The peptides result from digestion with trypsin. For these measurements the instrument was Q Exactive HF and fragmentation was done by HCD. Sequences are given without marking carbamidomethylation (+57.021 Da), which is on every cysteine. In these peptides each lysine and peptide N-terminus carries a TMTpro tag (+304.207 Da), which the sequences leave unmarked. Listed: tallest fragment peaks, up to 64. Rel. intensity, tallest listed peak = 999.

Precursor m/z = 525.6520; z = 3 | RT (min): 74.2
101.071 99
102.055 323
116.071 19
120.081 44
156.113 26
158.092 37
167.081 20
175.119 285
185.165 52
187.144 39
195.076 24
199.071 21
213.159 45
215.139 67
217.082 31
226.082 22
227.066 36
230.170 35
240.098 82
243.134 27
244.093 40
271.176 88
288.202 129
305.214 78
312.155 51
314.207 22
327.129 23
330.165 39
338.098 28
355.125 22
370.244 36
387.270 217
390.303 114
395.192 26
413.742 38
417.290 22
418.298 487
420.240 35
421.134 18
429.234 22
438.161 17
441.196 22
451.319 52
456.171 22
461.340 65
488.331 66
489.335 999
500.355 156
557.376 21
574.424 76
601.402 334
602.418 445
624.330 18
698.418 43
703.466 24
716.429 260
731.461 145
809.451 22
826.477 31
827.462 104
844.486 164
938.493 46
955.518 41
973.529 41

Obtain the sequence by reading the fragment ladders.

For precursor m/z 525.6520 and charge 3+: neutral mass 1573.934 Da.

y series, C-terminal residue first, counted from water plus a proton (19.018):
y1 175.119: +156.101 = R
y2 288.202: +113.083 = L/I
y3 387.270: +99.068 = V
y4 500.355: +113.085 = L/I
y5 601.402: +101.047 = T
y6 716.429: +115.027 = D
y7 844.486: +128.057 = Q
y8 973.529: +129.043 = E
Delta mass, final y ion to intact peptide (MH+): 601.41 = a gap (residues unknown)

Here is the b series, read from the N-terminus and starting from a proton (1.007):
b1 418.298: +417.291 = L/I with the terminal +304.21
b2 489.335: +71.037 = A
b3 602.418: +113.083 = L/I
b4 731.461: +129.043 = E

The peptide in the match is LALEQDTLVIR, at 1573.936 Da by calculation. The mass differences alone cannot distinguish L from I.

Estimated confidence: firm, 99%
Assignments: b2+ (489.335), b1+ (418.298), b3+ (602.418), y5+ (601.402), E immonium (102.055), y1+ (175.119), y6+ (716.429), y3+ (387.270), y7+ (844.486), y4+ (500.355), b4+ (731.461), y2+ (288.202), a1+ (390.303), y7-NH3+ (827.462), Q immonium (101.071), y2-NH3+ (271.176), tag ion (305.214), a3+ (574.424), int TL (215.139), a2+ (461.340), int LV-CO (185.165), int DTL-H2O (312.155), int LV (213.159), y6-H2O+ (698.418), y8-H2O+ (955.518), y8+ (973.529), int QD (244.093), int TL-CO (187.144), int DTL (330.165), y7-H2O++ (413.742), y1-NH3+ (158.092), y3-NH3+ (370.244), y7-H2O+ (826.477), int DT (217.082), int LE (243.134), a4+ (703.466), int TLV (314.207), int DTLV (429.234), int DT-H2O (199.071)